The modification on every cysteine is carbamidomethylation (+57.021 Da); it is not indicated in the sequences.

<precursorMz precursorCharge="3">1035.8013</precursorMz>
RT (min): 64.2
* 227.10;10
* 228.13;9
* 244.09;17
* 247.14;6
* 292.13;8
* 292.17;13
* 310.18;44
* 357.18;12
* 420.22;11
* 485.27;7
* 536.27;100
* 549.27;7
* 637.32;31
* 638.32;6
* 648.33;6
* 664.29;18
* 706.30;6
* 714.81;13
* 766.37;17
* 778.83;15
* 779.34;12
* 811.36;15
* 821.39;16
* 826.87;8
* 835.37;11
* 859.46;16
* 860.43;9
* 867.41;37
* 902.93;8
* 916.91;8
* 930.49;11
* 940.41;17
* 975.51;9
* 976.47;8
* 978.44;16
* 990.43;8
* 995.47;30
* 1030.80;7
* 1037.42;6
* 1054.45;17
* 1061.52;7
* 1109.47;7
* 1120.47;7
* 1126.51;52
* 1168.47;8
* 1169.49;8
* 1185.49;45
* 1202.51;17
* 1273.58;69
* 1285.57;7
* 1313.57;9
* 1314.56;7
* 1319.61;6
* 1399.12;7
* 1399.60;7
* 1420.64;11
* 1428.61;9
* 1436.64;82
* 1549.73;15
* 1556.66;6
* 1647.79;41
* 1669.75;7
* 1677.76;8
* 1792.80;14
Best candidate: KYQEDFENMKDQIYFMQTETPEYK (confidence 0.99)
Modifications: none; Chemical formula: C139H201N31O46S2; Theoretical neutral mass: 3104.3783 Da; Intensity explained: 78%; Bonds covered: 20 of 23; Residues whose order the peaks leave open: K1-Y2, P21-E22, Y23-K24
Assigned peaks: {"y2": 310.18, "y4": 536.27, "y5": 637.32, "y6": 766.37, "y7": 867.41, "y8": 995.47, "y9": 1126.51, "y10": 1273.58, "y11": 1436.64, "y12": 1549.73, "y13": 1677.76, "y14": 1792.80, "b2": 292.17, "b3": 420.22, "b4": 549.27, "b5": 664.29, "b6": 811.36, "b7": 940.41, "b8": 1054.45, "b9": 1185.49, "b10": 1313.57, "b11": 1428.61, "b11++": 714.81, "b12": 1556.66, "b12++": 778.83, "b13": 1669.75, "b13++": 835.37, "b14++": 916.91, "b15++": 990.43, "b20++": 1285.57, "y8-NH3": 978.44, "y9-NH3": 1109.47, "y22-NH3++": 1399.12, "b8-NH3": 1037.42, "b9-NH3": 1168.47, "b11-NH3++": 706.30, "b13-NH3++": 826.87, "internal PE": 227.10, "internal EN": 244.09, "internal YQ": 292.13, "internal DQI": 357.18, "internal KDQI": 485.27}

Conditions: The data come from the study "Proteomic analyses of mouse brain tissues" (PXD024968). Sample species: Mus musculus. The protease here was trypsin. These are HCD spectra acquired on Q Exactive HF.